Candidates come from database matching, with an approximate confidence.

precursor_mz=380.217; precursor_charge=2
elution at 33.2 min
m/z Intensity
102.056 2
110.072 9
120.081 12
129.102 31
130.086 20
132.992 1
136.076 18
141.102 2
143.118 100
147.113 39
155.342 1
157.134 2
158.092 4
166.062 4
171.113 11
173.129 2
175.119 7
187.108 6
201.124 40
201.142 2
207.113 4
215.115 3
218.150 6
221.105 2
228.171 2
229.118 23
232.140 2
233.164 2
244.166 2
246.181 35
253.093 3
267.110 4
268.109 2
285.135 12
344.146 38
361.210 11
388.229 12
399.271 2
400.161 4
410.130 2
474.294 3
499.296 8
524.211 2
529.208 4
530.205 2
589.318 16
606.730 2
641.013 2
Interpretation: GLDIDVK
Estimated probability: 0.95
PTMs: none | Cleavages seen: 5 of 6 | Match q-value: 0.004 | Residues the ladder does not order: G1-L2
Labelled peaks: 129.102 is y1-H2O | 130.086 is y1-NH3 | 143.118 is a2 | 147.113 is y1 | 171.113 is b2 | 201.124 is internal LD-CO | 228.171 is y2-H2O | 229.118 is internal LD | 246.181 is y2 | 344.146 is internal DID | 361.210 is y3 | 474.294 is y4 | 589.318 is y5

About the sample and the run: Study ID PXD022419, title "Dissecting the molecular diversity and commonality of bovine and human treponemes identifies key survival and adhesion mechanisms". The sample: organism: Treponema pedis; material: cell pellet. Protease for the digest: trypsin. Tandem mass spectra were obtained on Q Exactive.